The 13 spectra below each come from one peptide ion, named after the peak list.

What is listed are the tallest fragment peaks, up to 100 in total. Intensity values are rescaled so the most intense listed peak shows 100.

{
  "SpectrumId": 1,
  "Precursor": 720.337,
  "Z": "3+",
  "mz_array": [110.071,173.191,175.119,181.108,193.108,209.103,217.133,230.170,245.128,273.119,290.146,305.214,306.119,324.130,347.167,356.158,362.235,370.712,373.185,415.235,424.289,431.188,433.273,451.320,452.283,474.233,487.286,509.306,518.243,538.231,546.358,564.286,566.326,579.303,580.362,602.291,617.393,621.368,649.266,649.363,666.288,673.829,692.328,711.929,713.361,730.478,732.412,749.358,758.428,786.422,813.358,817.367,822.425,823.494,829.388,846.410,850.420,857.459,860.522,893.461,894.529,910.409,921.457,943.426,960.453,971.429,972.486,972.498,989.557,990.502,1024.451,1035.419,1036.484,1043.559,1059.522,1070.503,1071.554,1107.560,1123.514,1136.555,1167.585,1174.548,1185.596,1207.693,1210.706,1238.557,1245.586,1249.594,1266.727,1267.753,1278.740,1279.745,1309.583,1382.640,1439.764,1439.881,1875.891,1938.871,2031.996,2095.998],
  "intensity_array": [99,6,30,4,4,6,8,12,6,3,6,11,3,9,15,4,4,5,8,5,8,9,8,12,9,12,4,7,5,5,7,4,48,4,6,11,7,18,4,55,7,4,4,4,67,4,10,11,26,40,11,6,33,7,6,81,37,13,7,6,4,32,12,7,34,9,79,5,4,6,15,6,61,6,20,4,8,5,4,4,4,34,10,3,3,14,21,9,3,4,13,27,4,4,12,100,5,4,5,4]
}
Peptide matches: {"[TMTpro]-FGGM[Oxidation]HADVNPFQTM[Oxidation]DR": 0.99}
Elemental formula: C86[13C]7H140N24[15N]2O29S2; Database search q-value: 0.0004; Order not shown by the fragments: T13-M14
Marked peaks:
H immonium: 110.071
y1: 175.119
y2-NH3: 273.119
y2: 290.146
tag ion: 305.214
internal HAD: 324.130
y3-CH4SO: 373.185
a1: 424.289
b1: 452.283
y4-CH4SO: 474.233
b2: 509.306
y4: 538.231
b3: 566.326
y5-CH4SO: 602.291
y5-NH3: 649.266
b4-CH4SO: 649.363
y5: 666.288
b10^2: 673.829
b4: 713.361
y6-CH4SO: 749.358
b5-CH4SO: 786.422
y6: 813.358
a5: 822.425
y7-CH4SO: 846.410
b5: 850.420
b6-CH4SO: 857.459
a6: 893.461
y7: 910.409
b6: 921.457
y8-CH4SO: 960.453
b7-CH4SO: 972.486
y8: 1024.451
b7: 1036.484
y9-CH4SO: 1059.522
b8-CH4SO: 1071.554
y9: 1123.514
y10-CH4SO: 1174.548
b9-CH4SO: 1185.596
y10: 1238.557
y11-CH4SO: 1245.586
b9: 1249.594
y11: 1309.583
y12-CH4SO: 1382.640

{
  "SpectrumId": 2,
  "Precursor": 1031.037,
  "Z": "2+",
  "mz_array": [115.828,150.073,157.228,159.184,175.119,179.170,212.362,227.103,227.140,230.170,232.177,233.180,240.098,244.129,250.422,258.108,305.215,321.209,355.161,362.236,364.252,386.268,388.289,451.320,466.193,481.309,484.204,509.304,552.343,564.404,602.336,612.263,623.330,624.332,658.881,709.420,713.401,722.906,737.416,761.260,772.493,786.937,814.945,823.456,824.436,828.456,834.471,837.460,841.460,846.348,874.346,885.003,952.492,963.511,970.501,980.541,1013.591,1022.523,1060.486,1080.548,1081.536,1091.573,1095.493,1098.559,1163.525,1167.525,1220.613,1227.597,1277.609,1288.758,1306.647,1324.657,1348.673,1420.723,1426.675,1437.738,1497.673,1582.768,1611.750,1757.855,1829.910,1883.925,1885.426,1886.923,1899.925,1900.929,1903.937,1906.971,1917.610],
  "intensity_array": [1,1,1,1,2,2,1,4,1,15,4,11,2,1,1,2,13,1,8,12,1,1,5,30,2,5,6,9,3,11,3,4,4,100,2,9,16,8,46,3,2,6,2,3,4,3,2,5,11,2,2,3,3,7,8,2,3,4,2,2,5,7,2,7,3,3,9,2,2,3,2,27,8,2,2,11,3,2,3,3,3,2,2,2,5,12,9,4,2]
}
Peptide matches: {"[+304.2071]-GFDLPEQEQC[+45.9877]LK[+304.2071]": 0.90}
Marked peaks:
internal PE: 227.103
internal EQ-H2O: 240.098
internal EQ: 258.108
tag ion: 305.215
internal PEQ: 355.161
b1: 362.236
y1: 451.320
a2: 481.309
internal PEQE: 484.204
b2: 509.304
y2: 564.404
internal PEQEQ: 612.263
b3: 624.332
a4: 709.420
y3: 713.401
b4: 737.416
internal PEQEQC[+45.9877]: 761.260
y4-NH3: 824.436
b5: 834.471
y4: 841.460
y5-H2O: 952.492
b6: 963.511
y5: 970.501
precursor-NH3^2: 1022.523
y6-H2O: 1080.548
y6-NH3: 1081.536
b7: 1091.573
y6: 1098.559
b8: 1220.613
y7: 1227.597
y8-H2O: 1306.647
y8: 1324.657
b9: 1348.673
y9-NH3: 1420.723
y9: 1437.738
b10: 1497.673

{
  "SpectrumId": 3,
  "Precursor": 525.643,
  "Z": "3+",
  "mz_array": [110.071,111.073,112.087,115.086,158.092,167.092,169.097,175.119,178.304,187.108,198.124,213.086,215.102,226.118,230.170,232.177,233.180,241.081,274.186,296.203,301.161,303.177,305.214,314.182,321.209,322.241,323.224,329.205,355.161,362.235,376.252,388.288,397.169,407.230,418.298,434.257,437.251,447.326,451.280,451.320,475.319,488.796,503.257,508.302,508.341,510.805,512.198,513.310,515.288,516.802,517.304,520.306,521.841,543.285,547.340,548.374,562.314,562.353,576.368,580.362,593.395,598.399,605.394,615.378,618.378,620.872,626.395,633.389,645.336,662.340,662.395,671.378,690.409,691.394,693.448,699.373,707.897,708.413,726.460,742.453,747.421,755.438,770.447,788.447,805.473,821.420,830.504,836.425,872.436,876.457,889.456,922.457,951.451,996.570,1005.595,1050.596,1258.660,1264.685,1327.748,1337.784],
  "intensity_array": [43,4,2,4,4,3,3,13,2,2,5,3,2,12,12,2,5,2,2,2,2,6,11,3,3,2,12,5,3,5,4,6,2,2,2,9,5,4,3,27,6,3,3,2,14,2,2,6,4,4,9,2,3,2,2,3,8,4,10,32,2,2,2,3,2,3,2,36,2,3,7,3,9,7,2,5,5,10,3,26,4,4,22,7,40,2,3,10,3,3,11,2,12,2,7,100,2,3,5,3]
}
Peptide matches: {"[TMTpro]-GLTGHPQEK[TMTpro]": 0.99}
Elemental formula: C57[13C]14H117N15[15N]4O20; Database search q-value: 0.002; Order not shown by the fragments: none
Marked peaks:
H immonium: 110.071
H immonium isotope: 111.073
tag ion: 305.214
internal PQE: 355.161
b1: 362.235
b6^2: 434.257
a2: 447.326
y1: 451.320
b2: 475.319
a3: 548.374
y2-H2O: 562.353
b3: 576.368
y2: 580.362
a4: 605.394
b4-H2O: 615.378
b4: 633.389
y3-H2O: 690.409
y3-NH3: 691.394
a5: 742.453
b5: 770.447
y4-NH3: 788.447
y4: 805.473

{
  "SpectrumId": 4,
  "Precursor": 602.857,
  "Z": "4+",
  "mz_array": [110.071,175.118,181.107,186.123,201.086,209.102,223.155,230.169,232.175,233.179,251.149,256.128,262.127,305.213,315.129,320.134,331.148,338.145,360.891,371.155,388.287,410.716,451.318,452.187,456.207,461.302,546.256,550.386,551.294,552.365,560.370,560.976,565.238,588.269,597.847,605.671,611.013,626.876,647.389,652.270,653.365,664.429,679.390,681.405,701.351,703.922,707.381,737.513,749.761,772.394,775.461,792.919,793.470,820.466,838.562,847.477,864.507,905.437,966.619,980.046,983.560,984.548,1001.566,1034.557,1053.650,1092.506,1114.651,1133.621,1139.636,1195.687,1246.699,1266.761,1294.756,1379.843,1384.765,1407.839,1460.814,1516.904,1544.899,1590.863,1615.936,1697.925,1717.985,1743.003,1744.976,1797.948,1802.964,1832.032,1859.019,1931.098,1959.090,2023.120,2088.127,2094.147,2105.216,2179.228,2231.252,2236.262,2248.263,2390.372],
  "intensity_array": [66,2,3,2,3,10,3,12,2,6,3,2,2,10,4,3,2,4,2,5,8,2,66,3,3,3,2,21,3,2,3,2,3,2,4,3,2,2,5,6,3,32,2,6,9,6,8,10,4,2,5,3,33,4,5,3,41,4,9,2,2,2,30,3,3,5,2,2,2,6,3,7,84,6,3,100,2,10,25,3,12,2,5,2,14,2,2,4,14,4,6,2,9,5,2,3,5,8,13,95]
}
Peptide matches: {"[TMTpro]-K[TMTpro]TQNDVLHAENVK[TMTpro]": 0.99}
Elemental formula: C87[13C]21H181N23[15N]6O31; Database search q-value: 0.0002; Order not shown by the fragments: N4-D5
Marked peaks:
H immonium: 110.071
internal HA-CO: 181.107
internal AE: 201.086
internal HA: 209.102
internal LH-CO: 223.155
internal LH: 251.149
tag ion: 305.213
internal AEN: 315.129
internal HAE-H2O: 320.134
internal HAE: 338.145
y1: 451.318
internal HAEN: 452.187
y2: 550.386
b12^3: 653.365
y3: 664.429
b1: 737.513
y4-H2O: 775.461
y4: 793.470
b2: 838.562
y5-NH3: 847.477
y5: 864.507
b3: 966.619
y6-H2O: 983.560
y6-NH3: 984.548
y6: 1001.566
y7: 1114.651
b5: 1195.687
a6: 1266.761
b6: 1294.756
a7: 1379.843
b7: 1407.839
a8: 1516.904
b8: 1544.899
b9: 1615.936
b10: 1744.976
b11: 1859.019

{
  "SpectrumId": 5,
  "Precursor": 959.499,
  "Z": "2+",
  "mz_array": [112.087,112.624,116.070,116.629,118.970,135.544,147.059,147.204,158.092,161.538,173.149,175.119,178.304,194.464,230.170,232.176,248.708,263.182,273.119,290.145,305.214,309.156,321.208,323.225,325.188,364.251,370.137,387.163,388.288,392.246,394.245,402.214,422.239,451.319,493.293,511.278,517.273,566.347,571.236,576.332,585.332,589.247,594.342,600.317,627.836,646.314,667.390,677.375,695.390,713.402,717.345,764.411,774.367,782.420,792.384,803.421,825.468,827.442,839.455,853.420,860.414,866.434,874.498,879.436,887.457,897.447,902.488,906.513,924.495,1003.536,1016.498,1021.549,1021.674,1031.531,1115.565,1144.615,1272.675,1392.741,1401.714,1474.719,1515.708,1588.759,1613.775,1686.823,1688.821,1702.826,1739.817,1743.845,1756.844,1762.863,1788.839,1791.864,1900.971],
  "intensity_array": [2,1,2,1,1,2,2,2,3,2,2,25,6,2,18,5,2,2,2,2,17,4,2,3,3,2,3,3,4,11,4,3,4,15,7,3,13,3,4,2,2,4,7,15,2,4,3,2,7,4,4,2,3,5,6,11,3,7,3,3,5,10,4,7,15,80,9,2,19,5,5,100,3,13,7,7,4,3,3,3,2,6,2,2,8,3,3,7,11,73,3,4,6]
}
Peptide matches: {"[+304.2071]-STTTSDPPNIC[+45.9877]K[+304.2071]": 0.90}
Marked peaks:
tag ion: 305.214
internal PPN: 309.156
internal PNI: 325.188
a1: 364.251
b1: 392.246
internal PPNI: 422.239
y1: 451.319
b2: 493.293
y6^2: 511.278
a3: 566.347
internal PPNIC[+45.9877]: 571.236
b3-H2O: 576.332
b3: 594.342
y2: 600.317
a4: 667.390
b4-H2O: 677.375
b4: 695.390
y3: 713.402
b5-H2O: 764.411
b5: 782.420
y4: 827.442
b6-H2O: 879.436
b6: 897.447
y5: 924.495
y6: 1021.549

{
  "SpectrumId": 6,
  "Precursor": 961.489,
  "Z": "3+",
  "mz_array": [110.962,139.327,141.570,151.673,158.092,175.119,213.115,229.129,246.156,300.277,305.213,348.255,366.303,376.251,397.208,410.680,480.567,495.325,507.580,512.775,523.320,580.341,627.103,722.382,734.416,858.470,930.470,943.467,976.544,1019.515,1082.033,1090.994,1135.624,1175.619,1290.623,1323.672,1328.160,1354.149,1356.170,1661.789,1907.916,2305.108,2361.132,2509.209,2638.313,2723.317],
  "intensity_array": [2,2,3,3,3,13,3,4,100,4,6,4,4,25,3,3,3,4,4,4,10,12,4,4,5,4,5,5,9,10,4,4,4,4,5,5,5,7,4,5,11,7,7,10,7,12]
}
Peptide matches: {"[+304.2071]-AFGPGLEPTGC[+45.9877]IVDRPAEFTIDAR": 0.90}
Marked peaks:
y1-NH3: 158.092
y1: 175.119
y2-NH3: 229.129
y2: 246.156
tag ion: 305.213
a1: 348.255
b1: 376.251
internal PGLE: 397.208
a2: 495.325
b2: 523.320
b3: 580.341
y6: 722.382
b5: 734.416
b7: 976.544
y9: 1019.515
y10: 1175.619

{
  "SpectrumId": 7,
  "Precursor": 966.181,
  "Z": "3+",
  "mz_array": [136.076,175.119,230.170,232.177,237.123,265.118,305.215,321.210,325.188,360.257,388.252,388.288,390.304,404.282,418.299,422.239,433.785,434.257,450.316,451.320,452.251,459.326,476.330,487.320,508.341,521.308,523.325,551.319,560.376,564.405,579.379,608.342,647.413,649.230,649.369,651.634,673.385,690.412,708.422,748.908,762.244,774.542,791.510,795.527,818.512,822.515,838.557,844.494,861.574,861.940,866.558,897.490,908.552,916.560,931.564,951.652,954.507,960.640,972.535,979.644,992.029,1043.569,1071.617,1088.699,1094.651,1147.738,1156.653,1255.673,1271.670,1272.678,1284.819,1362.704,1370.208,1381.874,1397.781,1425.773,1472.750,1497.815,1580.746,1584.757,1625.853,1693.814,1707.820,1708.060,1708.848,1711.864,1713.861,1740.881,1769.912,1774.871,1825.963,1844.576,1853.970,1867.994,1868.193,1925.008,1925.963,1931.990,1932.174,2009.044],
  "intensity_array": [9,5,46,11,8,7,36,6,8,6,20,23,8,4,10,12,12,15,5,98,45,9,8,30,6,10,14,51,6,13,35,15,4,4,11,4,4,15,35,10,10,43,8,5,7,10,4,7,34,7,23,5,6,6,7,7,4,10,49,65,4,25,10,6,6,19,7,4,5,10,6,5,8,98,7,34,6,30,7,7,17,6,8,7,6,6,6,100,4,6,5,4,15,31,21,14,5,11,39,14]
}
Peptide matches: {"[+304.2071]-EK[+304.2071]LPAC[+45.9877]EAEDLATYEQK[+304.2071]": 0.90}
Marked peaks:
Y immonium: 136.076
tag ion: 305.215
b2^2: 433.785
b1: 434.257
y1: 451.320
y2: 579.379
y3-H2O: 690.412
y3: 708.422
b8^2: 748.908
a2: 838.557
b10-H2O^2: 861.940
b2: 866.558
a3: 951.652
y5: 972.535
b3: 979.644
y6: 1043.569
b5: 1147.738
y7: 1156.653
y8: 1271.670
a7: 1397.781
b7: 1425.773
b9: 1625.853
b10: 1740.881
a11: 1825.963
b11: 1853.970
b12: 1925.008

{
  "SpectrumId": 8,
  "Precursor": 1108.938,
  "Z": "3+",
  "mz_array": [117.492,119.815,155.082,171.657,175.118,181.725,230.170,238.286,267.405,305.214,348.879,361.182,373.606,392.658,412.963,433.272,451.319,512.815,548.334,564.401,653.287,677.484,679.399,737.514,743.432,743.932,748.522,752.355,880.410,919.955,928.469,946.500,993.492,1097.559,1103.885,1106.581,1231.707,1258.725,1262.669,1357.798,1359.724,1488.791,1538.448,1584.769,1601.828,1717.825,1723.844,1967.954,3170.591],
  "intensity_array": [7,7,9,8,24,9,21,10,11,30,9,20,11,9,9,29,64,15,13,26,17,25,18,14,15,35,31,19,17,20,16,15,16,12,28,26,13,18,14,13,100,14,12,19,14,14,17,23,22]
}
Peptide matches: {"[TMTpro]-K[TMTpro]TGEAYVQFEEPEM[Oxidation]ANQALLK[TMTpro]": 0.99}
Elemental formula: C130[13C]21H241N29[15N]6O45S; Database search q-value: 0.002; Order not shown by the fragments: T2-E4, F9-Q17
Marked peaks:
tag ion: 305.214
y1: 451.319
b4^2: 512.815
b5^2: 548.334
y2: 564.401
y3: 677.484
b7^2: 679.399
b1: 737.514
b8^2: 743.432
y4: 748.522
b6: 1258.725
b7: 1357.798

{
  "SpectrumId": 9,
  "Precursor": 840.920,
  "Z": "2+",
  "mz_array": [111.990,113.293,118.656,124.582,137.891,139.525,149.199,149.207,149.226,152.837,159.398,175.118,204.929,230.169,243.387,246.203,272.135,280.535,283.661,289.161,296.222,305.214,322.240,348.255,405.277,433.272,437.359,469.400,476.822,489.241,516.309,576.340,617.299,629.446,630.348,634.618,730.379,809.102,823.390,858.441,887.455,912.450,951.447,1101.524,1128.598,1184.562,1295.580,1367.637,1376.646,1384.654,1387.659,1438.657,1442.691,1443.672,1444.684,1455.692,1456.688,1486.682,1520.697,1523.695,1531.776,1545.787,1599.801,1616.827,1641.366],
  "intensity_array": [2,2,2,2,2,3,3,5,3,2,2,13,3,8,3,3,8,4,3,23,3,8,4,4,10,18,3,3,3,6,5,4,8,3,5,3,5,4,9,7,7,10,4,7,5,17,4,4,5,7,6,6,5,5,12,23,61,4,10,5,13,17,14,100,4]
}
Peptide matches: {"[TMTpro]-QM[Oxidation]NEQLQAENR": 0.99}
Elemental formula: C61[13C]7H114N20[15N]2O25S; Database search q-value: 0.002; Order not shown by the fragments: N3-E4, A8-E9
Marked peaks:
y1: 175.118
y2-NH3: 272.135
y2: 289.161
tag ion: 305.214
a1: 405.277
b1: 433.272
y4: 489.241
b2-CH4SO: 516.309
y5: 617.299
b3-CH4SO: 630.348
y6: 730.379
b4: 823.390
y7: 858.441
b5-CH4SO: 887.455
b5: 951.447
y9: 1101.524
b7-CH4SO: 1128.598
y10-CH4SO: 1184.562

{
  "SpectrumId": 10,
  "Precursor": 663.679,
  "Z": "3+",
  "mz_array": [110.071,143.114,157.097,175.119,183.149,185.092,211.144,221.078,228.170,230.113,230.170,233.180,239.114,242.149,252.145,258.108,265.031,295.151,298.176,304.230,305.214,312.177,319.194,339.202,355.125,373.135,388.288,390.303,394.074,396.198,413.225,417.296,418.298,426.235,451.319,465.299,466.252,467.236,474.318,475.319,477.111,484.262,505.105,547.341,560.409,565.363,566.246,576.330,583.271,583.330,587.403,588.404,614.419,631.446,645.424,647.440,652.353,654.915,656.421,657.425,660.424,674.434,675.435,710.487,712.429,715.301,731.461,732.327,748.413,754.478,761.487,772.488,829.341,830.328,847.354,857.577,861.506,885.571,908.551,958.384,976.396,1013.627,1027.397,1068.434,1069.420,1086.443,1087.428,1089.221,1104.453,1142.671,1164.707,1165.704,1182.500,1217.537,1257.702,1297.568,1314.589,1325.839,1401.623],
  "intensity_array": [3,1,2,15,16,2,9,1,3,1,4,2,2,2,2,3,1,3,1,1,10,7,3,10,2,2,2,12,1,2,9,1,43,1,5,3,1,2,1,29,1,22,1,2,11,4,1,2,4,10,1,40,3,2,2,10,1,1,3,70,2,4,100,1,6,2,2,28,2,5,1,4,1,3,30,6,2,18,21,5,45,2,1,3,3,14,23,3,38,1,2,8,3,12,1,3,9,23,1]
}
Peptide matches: {"[+304.2071]-LGLSPLQEDC[+45.9877]VATHR": 0.90}
Marked peaks:
H immonium: 110.071
internal SP-CO: 157.097
y1: 175.119
internal PL-CO: 183.149
internal SP: 185.092
internal PL: 211.144
internal QE-CO: 230.113
internal TH: 239.114
internal LQ: 242.149
internal QE: 258.108
internal DC[+45.9877]: 265.031
y2-NH3: 295.151
internal LSP: 298.176
tag ion: 305.214
y2: 312.177
internal PLQ: 339.202
internal QED-H2O: 355.125
internal QED: 373.135
a1: 390.303
internal EDC[+45.9877]: 394.074
y3-NH3: 396.198
y3: 413.225
b1: 418.298
internal SPLQ: 426.235
y4-H2O: 466.252
y4-NH3: 467.236
b2: 475.319
y4: 484.262
a3: 560.409
internal PLQED: 583.271
y5: 583.330
b3: 588.404
a4: 647.440
b4-H2O: 657.425
b4: 675.435
y6-NH3: 715.301
y6: 732.327
b5-H2O: 754.478
b5: 772.488
y7-H2O: 829.341
y7-NH3: 830.328
y7: 847.354
a6: 857.577
b6: 885.571
y8-H2O: 958.384
y8: 976.396
b7: 1013.627
y9-H2O: 1086.443
y9-NH3: 1087.428
y9: 1104.453
b8: 1142.671
y10: 1217.537
b9: 1257.702
y11-NH3: 1297.568
y11: 1314.589
y12: 1401.623

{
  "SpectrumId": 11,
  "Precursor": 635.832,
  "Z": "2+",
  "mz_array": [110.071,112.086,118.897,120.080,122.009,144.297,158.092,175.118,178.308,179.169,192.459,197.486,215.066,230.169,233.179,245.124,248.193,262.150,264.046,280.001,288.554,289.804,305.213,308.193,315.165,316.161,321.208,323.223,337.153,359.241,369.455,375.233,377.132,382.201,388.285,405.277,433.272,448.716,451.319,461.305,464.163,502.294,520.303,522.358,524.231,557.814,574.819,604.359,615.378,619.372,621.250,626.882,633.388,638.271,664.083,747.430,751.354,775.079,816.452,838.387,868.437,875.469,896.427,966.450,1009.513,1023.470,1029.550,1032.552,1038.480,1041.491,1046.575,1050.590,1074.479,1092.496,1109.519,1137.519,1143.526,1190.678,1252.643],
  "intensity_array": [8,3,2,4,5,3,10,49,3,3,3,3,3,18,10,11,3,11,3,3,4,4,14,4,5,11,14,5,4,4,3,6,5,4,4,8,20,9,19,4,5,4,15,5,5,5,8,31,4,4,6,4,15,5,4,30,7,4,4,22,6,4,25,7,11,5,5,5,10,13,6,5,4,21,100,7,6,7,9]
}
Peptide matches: {"[+304.2071]-QSLNC[+45.9877]LSR": 0.90}
Marked peaks:
R-NH3 immonium: 112.086
y1-NH3: 158.092
y1: 175.118
y2-NH3: 245.124
y2: 262.150
tag ion: 305.213
internal SLN: 315.165
y3: 375.233
internal LNC[+45.9877]: 377.132
a1: 405.277
b1: 433.272
internal SLNC[+45.9877]: 464.163
b2-H2O: 502.294
b2: 520.303
y4: 524.231
b3-H2O: 615.378
y5-NH3: 621.250
b3: 633.388
y5: 638.271
b4: 747.430
y6: 751.354
y7: 838.387
a5: 868.437
b5: 896.427
b6: 1009.513

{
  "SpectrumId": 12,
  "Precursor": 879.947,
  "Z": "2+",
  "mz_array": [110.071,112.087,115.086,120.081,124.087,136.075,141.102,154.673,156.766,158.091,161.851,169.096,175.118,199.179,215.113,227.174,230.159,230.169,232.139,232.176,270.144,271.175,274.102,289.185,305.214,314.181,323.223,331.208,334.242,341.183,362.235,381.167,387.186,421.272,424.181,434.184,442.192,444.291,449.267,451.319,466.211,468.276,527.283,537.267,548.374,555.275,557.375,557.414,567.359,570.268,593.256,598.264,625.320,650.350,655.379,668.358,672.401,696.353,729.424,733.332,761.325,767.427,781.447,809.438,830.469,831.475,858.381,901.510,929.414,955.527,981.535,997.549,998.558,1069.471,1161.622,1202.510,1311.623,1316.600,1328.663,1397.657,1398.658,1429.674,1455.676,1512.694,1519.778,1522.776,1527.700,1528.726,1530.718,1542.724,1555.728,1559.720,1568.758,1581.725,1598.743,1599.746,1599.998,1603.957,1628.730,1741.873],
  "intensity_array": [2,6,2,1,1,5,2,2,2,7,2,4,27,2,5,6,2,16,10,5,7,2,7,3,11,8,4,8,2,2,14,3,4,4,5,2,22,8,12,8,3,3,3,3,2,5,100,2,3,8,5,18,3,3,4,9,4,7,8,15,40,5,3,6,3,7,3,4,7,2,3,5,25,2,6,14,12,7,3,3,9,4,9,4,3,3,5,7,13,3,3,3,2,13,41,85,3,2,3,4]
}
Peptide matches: {"[+304.2071]-GSC[+45.9877]YPATGDLLVGR": 0.90}
Marked peaks:
R-NH3 immonium: 112.087
Y immonium: 136.075
internal PA-CO: 141.102
y1-NH3: 158.091
internal PA: 169.096
y1: 175.118
internal LL-CO: 199.179
y2-NH3: 215.113
internal LL: 227.174
y2: 232.139
internal PAT: 270.144
internal TGD: 274.102
tag ion: 305.214
y3-NH3: 314.181
y3: 331.208
a1: 334.242
b1: 362.235
internal TGDL: 387.186
a2: 421.272
internal PATGD: 442.192
y4: 444.291
b2: 449.267
internal PATGDL: 555.275
y5: 557.375
a3: 570.268
b3: 598.264
y6-NH3: 655.379
y6: 672.401
y7: 729.424
a4: 733.332
b4: 761.325
y8: 830.469
b5: 858.381
y9: 901.510
b6: 929.414
y10-NH3: 981.535
y10: 998.558
b8-H2O: 1069.471
y11: 1161.622
b9: 1202.510
y13: 1397.657

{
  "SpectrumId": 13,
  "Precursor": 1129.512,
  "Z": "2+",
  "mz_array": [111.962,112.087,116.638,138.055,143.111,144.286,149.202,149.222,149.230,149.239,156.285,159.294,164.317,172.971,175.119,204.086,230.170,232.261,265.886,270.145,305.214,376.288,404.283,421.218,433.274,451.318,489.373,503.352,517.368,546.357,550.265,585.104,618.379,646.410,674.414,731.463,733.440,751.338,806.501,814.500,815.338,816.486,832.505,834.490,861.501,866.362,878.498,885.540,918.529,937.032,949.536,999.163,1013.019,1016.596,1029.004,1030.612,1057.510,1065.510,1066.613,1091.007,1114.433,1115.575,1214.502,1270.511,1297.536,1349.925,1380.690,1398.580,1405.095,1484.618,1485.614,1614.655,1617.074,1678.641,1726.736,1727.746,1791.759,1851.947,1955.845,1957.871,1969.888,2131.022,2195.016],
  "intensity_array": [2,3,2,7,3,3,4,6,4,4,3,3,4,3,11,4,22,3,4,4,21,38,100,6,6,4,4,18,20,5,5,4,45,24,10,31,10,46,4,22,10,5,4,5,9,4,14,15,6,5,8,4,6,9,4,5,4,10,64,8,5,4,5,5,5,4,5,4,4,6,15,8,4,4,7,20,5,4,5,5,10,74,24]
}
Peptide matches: {"[+304.2071]-VLESTM[+15.9949]VC[+45.9877]VDNSEYM[+15.9949]R": 0.90}
Marked peaks:
R-NH3 immonium: 112.087
y1: 175.119
tag ion: 305.214
a1: 376.288
b1: 404.283
y3-CH4SO: 421.218
a2: 489.373
b2: 517.368
y4-CH4SO: 550.265
b3: 646.410
b4: 733.440
y6-CH4SO: 751.338
y6: 815.338
b5-H2O: 816.486
b5: 834.490
y7-CH4SO: 866.362
b7-CH4SO: 1016.596
y9-CH4SO: 1114.433

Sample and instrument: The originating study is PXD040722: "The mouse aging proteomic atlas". The biological material was derived from Mus musculus. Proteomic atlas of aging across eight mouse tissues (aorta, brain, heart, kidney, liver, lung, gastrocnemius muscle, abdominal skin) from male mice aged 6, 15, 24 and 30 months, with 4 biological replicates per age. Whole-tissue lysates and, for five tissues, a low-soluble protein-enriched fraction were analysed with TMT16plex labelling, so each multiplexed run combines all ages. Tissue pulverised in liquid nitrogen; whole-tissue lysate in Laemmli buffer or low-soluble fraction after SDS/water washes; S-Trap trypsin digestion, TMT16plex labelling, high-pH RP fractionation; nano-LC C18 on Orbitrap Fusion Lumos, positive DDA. Enzyme used for proteolysis: trypsin. Acquisition was done on Orbitrap Fusion Lumos.